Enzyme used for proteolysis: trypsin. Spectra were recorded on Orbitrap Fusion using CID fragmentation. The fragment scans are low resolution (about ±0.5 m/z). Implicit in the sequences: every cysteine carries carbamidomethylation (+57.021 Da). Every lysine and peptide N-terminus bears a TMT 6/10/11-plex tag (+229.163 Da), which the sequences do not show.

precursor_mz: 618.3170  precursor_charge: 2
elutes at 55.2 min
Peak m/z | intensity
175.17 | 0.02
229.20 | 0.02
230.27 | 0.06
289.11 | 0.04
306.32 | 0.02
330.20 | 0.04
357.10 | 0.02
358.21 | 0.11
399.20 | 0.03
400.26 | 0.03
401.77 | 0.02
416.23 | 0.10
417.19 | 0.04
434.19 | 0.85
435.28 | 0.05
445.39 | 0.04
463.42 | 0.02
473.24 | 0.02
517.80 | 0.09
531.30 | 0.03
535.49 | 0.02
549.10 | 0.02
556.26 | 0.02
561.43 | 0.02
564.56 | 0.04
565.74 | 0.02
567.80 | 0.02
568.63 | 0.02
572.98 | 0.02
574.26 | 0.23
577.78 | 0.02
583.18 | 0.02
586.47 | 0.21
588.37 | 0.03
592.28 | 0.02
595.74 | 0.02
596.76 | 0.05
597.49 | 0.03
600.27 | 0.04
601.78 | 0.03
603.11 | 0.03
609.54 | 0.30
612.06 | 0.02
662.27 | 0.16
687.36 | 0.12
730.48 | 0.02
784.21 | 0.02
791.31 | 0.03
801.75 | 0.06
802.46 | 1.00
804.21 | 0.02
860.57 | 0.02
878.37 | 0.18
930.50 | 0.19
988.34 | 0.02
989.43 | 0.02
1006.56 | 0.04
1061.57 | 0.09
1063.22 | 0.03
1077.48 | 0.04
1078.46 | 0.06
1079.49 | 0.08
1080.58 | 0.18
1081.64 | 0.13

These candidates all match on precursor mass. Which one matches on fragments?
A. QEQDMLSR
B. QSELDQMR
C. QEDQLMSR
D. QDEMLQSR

Choice B (QSELDQMR). Looking at matched b and y ions, we get 5 for A, 14 for B, 5 for C and 5 for D.

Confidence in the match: 99%
Fragment annotation: 802.46 -> b5+ | 434.19 -> y3+ | 609.54 -> prec-H2O++ | 574.26 -> b3+ | 930.50 -> b6+ | 878.37 -> y7+ | 662.27 -> y5+ | 687.36 -> b4+ | 358.21 -> b1+ | 416.23 -> y3-H2O+ | 1061.57 -> b7+ | 435.28 -> y3+ isotope | 330.20 -> a1+ | 445.39 -> b2+ | 289.11 -> y2-NH3+ | 791.31 -> y6+ | 531.30 -> y4-H2O+ | 175.17 -> y1+ | 556.26 -> b3-H2O+